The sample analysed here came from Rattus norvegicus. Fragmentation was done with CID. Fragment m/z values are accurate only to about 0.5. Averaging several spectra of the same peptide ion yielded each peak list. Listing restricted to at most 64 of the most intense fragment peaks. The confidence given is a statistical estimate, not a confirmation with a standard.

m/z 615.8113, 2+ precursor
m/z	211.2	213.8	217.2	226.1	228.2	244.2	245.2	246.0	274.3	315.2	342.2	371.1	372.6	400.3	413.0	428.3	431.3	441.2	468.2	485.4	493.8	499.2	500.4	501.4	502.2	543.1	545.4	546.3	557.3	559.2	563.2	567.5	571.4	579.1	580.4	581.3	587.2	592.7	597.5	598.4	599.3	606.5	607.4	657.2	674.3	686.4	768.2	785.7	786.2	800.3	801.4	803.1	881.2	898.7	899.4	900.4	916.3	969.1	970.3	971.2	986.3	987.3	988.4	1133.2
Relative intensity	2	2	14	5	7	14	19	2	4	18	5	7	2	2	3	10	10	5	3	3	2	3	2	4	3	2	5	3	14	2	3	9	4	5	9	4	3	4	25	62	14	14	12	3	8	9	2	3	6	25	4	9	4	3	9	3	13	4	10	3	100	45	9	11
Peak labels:
  217.2 a2
  226.1 y2-H2O
  244.2 y2
  245.2 b2
  315.2 y3
  428.3 y4
  431.3 b3
  493.8 y8++
  545.4 b4
  557.3 y5
  567.5 y9++
  657.2 b5-NH3
  674.3 b5
  686.4 y6
  786.2 b6-NH3
  800.3 y7
  801.4 y7 M+1
  803.1 b6
  899.4 b7-NH3
  900.4 b7-NH3 M+1
  916.3 b7
  970.3 b8-NH3
  971.2 b8-NH3 M+1
  986.3 y8
  987.3 y8 M+1
Rank 1: PFWNEEIAPK
Probability correct: 99%
Calculated mass: 1229.6081 Da | Bond coverage: 8 of 9 | Residues whose order the peaks leave open: P9-K10